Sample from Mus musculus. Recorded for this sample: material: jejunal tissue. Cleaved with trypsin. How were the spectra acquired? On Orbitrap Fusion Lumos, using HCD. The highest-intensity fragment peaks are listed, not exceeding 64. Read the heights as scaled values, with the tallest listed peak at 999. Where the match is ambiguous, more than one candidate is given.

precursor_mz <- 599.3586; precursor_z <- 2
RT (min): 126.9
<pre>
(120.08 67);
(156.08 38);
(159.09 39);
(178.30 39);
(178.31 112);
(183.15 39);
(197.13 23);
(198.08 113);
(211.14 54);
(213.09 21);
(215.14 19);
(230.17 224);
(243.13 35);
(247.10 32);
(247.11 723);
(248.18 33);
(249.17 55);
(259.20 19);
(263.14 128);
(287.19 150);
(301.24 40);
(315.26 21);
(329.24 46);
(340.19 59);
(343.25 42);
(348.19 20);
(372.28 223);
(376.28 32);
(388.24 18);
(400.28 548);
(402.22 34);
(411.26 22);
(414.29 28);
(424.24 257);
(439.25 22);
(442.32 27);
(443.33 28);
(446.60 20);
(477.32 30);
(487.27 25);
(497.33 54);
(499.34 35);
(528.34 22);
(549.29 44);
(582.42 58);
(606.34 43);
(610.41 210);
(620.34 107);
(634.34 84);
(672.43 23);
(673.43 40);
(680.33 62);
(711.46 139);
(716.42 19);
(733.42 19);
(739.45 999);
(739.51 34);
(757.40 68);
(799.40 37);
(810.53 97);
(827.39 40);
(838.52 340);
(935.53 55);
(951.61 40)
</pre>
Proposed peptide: (+229.16)-GIPIEVIPM
P(correct): 99%
Modified residues: a TMT 6/10/11-plex tag on the N-terminus
Molecular formula: C53[13C]4H97N10[15N]O14S
Monoisotopic mass: 1196.7042 Da
Explained intensity: 66%
Bond coverage: 7 of 8
Protein match: Ribose-5-phosphate isomerase (Rpia, P47968)
Protein's organism: Mus musculus
Measured neutral mass: 1196.703 Da
Peptide ends: one end was not made by the enzyme
Assignments: 183.15 (internal IP-CO); 211.14 (internal IP); 215.14 (internal IE-CO); 230.17 (whole tag); 243.13 (internal IE); 247.11 (y2); 259.20 (a1); 287.19 (b1); 340.19 (internal PIE); 372.28 (a2); 400.28 (b2); 439.25 (internal PIEV); 497.33 (b3); 582.42 (a4); 610.41 (b4); 711.46 (a5); 739.45 (b5); 810.53 (a6); 838.52 (b6); 951.61 (b7)